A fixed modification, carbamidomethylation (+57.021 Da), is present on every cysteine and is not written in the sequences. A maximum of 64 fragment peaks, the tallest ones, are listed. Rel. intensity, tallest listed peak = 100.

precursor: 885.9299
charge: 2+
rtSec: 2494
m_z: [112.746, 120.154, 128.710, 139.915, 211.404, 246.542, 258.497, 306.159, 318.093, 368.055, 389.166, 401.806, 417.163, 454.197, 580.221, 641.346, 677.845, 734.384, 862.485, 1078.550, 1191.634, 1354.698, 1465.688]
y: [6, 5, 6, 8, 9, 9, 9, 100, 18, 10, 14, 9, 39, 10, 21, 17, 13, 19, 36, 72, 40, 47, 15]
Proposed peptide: DSDVYITDKTVLDMR
Confidence: confident, 99%
Matched intensity: 81% | Backbone bonds with an ion: 7 of 14 | Precursor neutral mass: 1769.845 Da | Order not shown by the fragments: D1-D3, T7-D8, T10-D13, M14-R15
Ions assigned: 306.159 y2; 318.093 b3; 389.166 a4; 417.163 b4; 580.221 b5; 677.845 y11(2+); 734.384 y6; 862.485 y7; 1078.550 y9; 1191.634 y10; 1354.698 y11; 1465.688 b13

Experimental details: The sample originates from Homo sapiens. Peptides were produced with trypsin as the protease. The experiment used HCD for fragmentation.